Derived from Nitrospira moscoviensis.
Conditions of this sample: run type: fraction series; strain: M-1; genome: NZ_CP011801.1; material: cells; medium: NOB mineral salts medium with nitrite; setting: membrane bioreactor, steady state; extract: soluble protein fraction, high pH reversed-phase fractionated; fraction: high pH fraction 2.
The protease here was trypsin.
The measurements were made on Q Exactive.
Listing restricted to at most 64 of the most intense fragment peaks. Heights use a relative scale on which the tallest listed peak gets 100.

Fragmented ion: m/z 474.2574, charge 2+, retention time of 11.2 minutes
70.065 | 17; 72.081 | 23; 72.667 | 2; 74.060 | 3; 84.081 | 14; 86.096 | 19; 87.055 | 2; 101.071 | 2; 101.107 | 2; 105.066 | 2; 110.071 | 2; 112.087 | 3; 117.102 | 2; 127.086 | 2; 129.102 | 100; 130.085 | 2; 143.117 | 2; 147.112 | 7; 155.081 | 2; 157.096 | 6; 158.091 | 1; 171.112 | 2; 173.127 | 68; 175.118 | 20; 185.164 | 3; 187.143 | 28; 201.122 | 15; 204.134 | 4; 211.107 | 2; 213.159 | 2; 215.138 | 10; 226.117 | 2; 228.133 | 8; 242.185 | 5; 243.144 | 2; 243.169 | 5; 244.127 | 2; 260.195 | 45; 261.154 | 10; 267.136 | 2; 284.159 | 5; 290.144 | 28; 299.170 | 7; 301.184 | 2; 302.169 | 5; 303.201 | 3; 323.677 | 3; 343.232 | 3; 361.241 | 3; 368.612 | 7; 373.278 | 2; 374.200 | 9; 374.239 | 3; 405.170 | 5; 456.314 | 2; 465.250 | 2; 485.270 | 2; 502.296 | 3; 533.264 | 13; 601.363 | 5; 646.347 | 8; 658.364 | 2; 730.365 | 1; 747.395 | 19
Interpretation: SITLKDDR
P(correct): 99%
Molecular formula: C39H70N12O15
Calculated mass: 946.5084 Da
Precursor mass error: -8.6 ppm
Bonds covered: 6 of 7
Taxon: Nitrospira moscoviensis
Neutral mass: 946.500 Da
Residues whose order the peaks leave open: S1-I2
Fragment annotation:
70.065 | 17 (?); 72.081 | 23 (?); 72.667 | 2 (?); 74.060 | 3 (imm(T)); 84.081 | 14 (imm(K-NH3)); 86.096 | 19 (imm(L/I)); 87.055 | 2 (?); 101.071 | 2 (?); 101.107 | 2 (imm(K)); 105.066 | 2 (?); 110.071 | 2 (?); 112.087 | 3 (imm(R-NH3)); 117.102 | 2 (?); 127.086 | 2 (?); 129.102 | 100 (?); 130.085 | 2 (?); 143.117 | 2 (?); 147.112 | 7 (?); 155.081 | 2 (?); 157.096 | 6 (?); 158.091 | 1 (y(1)-NH3); 171.112 | 2 (?); 173.127 | 68 (a(2)); 175.118 | 20 (y(1)); 185.164 | 3 (?); 187.143 | 28 (?); 201.122 | 15 (b(2)); 204.134 | 4 (?); 211.107 | 2 (?); 213.159 | 2 (?); 215.138 | 10 (?); 226.117 | 2 (?); 228.133 | 8 (?); 242.185 | 5 (?); 243.144 | 2 (?); 243.169 | 5 (?); 244.127 | 2 (?); 260.195 | 45 (?); 261.154 | 10 (?); 267.136 | 2 (y(4)++); 284.159 | 5 (b(3)-H2O); 290.144 | 28 (y(2)); 299.170 | 7 (?); 301.184 | 2 (?); 302.169 | 5 (b(3)); 303.201 | 3 (?); 323.677 | 3 (y(5)++); 343.232 | 3 (internal-TLK); 361.241 | 3 (?); 368.612 | 7 (?); 373.278 | 2 (?); 374.200 | 9 (y(6)++); 374.239 | 3 (?); 405.170 | 5 (y(3)); 456.314 | 2 (internal-ITLK); 465.250 | 2 (prec-H2O++); 485.270 | 2 (?); 502.296 | 3 (?); 533.264 | 13 (y(4)); 601.363 | 5 (?); 646.347 | 8 (y(5)); 658.364 | 2 (?); 730.365 | 1 (y(6)-NH3); 747.395 | 19 (y(6))